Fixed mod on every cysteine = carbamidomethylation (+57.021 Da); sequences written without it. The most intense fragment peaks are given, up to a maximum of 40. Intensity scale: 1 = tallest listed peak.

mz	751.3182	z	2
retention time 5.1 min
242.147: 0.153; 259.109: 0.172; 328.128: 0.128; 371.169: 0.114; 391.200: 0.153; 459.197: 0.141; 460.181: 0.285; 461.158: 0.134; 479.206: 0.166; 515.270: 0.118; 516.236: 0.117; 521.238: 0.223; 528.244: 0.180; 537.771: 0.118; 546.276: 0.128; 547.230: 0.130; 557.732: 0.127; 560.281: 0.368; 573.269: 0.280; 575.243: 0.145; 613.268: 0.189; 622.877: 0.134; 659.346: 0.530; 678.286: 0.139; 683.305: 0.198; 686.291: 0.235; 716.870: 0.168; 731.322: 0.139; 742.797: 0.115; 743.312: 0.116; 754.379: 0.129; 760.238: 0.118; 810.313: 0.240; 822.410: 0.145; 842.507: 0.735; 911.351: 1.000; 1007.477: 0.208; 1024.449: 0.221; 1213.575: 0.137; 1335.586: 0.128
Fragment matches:
521.238: y4
810.313: y6
911.351: y7
1024.449: y8
613.268: y10++
547.230: y9-H2O++
678.286: y11-NH3++
259.109: b2-H2O
460.181: b4-H2O
461.158: b4-NH3
573.269: b5-H2O
742.797: parent-NH3++
Candidate: EFNSITCENEMK
How sure: fairly confident
Formula: C61H96N16O24S2
Calculated monoisotopic mass: 1500.6225 Da
Precursor error: -0.4 ppm
Protein's organism: Acetivibrio thermocellus
Observed mass: 1500.622 Da

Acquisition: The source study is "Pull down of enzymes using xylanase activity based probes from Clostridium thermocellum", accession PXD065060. The sample was prepared from Acetivibrio thermocellus DSM 2360. enzyme=trypsin. Mass spectrometer: timsTOF HT.